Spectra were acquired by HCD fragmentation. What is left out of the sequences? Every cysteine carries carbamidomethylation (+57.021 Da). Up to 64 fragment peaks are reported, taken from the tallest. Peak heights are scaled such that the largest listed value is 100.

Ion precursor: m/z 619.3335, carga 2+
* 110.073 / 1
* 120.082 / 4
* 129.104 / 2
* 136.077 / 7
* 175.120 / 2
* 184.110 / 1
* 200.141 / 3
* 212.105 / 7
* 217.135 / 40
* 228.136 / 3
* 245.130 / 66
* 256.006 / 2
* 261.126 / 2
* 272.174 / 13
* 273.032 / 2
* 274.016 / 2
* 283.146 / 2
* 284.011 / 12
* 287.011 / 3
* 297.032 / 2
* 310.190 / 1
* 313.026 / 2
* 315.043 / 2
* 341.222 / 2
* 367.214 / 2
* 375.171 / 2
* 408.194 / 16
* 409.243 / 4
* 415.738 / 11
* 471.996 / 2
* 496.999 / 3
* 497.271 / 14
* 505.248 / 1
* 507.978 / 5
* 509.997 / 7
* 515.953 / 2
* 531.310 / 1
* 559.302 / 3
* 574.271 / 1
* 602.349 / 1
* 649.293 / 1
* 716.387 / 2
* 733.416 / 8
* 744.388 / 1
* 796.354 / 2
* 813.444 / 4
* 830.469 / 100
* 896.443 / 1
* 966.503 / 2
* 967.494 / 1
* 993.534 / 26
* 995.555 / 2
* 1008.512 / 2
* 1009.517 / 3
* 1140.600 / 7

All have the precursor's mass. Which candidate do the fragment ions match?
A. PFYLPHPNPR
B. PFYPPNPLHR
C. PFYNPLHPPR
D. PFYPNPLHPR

D
Series b and y, matched ions: 9 for A, 11 for B, 10 for C and 13 for D.

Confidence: 99%
Fragment annotation: 110.073: imm. H; 120.082: imm. F; 136.077: imm. Y; 175.120: y1; 184.110: PN-CO internal; 212.105: PN internal; 217.135: a2; 245.130: b2; 261.126: YP internal; 272.174: y2; 310.190: y5++; 367.214: y6++; 375.171: YPN internal; 408.194: b3; 415.738: y7++; 497.271: y8++; 505.248: b4; 559.302: PNPLH internal; 602.349: y5-NH3; 716.387: y6-NH3; 733.416: y6; 813.444: y7-NH3; 830.469: y7; 993.534: y8; 1140.600: y9